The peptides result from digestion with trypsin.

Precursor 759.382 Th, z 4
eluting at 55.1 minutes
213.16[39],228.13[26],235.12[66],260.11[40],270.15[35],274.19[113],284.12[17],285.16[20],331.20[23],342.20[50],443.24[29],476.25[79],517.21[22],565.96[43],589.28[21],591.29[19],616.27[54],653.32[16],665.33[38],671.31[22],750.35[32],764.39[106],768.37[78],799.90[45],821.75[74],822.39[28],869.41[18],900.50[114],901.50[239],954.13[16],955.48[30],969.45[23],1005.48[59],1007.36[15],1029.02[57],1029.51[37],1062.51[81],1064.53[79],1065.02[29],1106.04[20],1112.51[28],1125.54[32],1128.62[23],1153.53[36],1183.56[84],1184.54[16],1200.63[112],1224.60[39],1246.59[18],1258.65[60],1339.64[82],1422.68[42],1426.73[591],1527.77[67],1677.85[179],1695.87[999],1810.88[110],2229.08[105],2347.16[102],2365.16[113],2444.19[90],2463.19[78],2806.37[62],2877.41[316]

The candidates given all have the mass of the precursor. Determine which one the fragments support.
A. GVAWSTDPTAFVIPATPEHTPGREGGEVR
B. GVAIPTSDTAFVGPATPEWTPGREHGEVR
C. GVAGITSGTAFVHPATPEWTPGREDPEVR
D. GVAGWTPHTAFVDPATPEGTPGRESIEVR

Option D: GVAGWTPHTAFVDPATPEGTPGRESIEVR. How many b and y ions does each candidate match? 3 for A, 3 for B, 5 for C and 24 for D.

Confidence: 99%
Peak labels: 228.13 (b3) | 235.12 (internal-PH) | 270.15 (internal-PAT) | 274.19 (y2) | 284.12 (internal-DPA) | 285.16 (b4) | 342.20 (internal-IEV) | 476.25 (y13^3) | 565.96 (y16^3) | 665.33 (y12^2) | 764.39 (y14^2) | 768.37 (b23^3) | 799.90 (y15^2) | 821.75 (y23^3) | 954.13 (b28^3) | 955.48 (y18^2) | 1029.02 (y19^2) | 1064.53 (y20^2) | 1065.02 (b22-18^2) | 1106.04 (y21-18^2) | 1125.54 (b11) | 1200.63 (y11) | 1224.60 (b12) | 1339.64 (b13) | 1426.73 (y13) | 1527.77 (y14) | 1677.85 (y16-18) | 1695.87 (y16) | 1810.88 (y17) | 2229.08 (y21) | 2463.19 (y23)